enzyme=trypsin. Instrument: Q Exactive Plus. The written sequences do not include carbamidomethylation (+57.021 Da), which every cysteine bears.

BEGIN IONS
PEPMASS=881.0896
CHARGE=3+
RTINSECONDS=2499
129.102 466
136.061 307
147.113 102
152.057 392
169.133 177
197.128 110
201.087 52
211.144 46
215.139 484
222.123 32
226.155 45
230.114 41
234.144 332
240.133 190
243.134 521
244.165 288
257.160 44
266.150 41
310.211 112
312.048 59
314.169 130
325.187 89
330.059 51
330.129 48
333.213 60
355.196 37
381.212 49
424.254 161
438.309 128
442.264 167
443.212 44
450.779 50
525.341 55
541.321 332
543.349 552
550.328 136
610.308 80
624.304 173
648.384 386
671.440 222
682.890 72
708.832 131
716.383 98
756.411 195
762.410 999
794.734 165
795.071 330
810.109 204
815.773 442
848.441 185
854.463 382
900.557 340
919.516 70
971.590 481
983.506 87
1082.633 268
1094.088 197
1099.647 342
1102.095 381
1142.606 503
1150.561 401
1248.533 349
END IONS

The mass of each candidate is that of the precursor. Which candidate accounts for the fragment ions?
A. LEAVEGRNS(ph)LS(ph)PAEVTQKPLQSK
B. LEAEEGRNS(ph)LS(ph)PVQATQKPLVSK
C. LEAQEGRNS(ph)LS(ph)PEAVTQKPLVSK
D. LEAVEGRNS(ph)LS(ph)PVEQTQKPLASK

LEAEEGRNS(ph)LS(ph)PVQATQKPLVSK, labeled B.

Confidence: near certain
Fragment assignments: y_1-18 (129.10) | y_1 (147.11) | int PV-28 (169.13) | int PV (197.13) | int EA (201.09) | int PL (211.14) | a_2 (215.14) | int KP (226.16) | int TQ (230.11) | y_2 (234.14) | b_2 (243.13) | int QK (257.16) | int PLV (310.21) | b_3 (314.17) | int PVQ (325.19) | int EAE (330.13) | y_3 (333.21) | int KPLV (438.31) | y_8-17(2+) (442.26) | b_4 (443.21) | y_8(2+) (450.78) | y_5-18 (525.34) | y_10-18(2+) (541.32) | y_5 (543.35) | y_10(2+) (550.33) | y_12(2+) (648.38) | y_6 (671.44) | y_13-98(2+) (682.89) | parent-98(3+) (848.44) | y_8 (900.56) | y_9 (971.59) | y_10-17 (1082.63) | y_10 (1099.65) | b_11-98 (1248.53)